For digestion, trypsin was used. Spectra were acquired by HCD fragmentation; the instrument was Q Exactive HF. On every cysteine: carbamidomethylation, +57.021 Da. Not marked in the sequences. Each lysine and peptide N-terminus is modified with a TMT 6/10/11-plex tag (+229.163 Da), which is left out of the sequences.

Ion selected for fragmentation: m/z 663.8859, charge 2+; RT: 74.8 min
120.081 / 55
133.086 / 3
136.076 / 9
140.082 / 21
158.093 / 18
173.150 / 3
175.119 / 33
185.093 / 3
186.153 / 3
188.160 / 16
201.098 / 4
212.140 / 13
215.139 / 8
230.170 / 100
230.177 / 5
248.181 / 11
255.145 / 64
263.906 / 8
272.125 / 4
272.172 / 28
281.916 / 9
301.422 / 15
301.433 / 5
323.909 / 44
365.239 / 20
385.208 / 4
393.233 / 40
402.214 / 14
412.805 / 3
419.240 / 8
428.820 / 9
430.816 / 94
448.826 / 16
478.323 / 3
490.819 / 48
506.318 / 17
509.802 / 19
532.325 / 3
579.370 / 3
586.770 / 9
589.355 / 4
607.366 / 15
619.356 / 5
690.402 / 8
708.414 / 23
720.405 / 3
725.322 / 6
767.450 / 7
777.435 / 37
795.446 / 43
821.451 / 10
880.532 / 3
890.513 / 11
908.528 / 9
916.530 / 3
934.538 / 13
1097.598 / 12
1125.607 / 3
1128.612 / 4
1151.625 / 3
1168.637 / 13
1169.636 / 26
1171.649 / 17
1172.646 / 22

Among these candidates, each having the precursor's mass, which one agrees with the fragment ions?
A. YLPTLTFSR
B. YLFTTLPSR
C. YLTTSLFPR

C
Compare the matched b and y ions: 5 for A, 5 for B and 14 for C.

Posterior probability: 99%
Fragment matches: 120.081: imm F | 136.076: imm Y | 158.093: y1-NH3 | 175.119: y1 | 215.139: LT internal | 230.170: intact tag | 255.145: y2-NH3 | 272.172: y2 | 365.239: a1 | 393.233: b1 | 402.214: y3-NH3 | 419.240: y3 | 478.323: a2 | 506.318: b2 | 532.325: y4 | 579.370: a3 | 589.355: b3-H2O | 607.366: b3 | 619.356: y5 | 690.402: b4-H2O | 708.414: b4 | 720.405: y6 | 767.450: a5 | 777.435: b5-H2O | 795.446: b5 | 821.451: y7 | 880.532: a6 | 890.513: b6-H2O | 908.528: b6 | 916.530: y8-H2O | 934.538: y8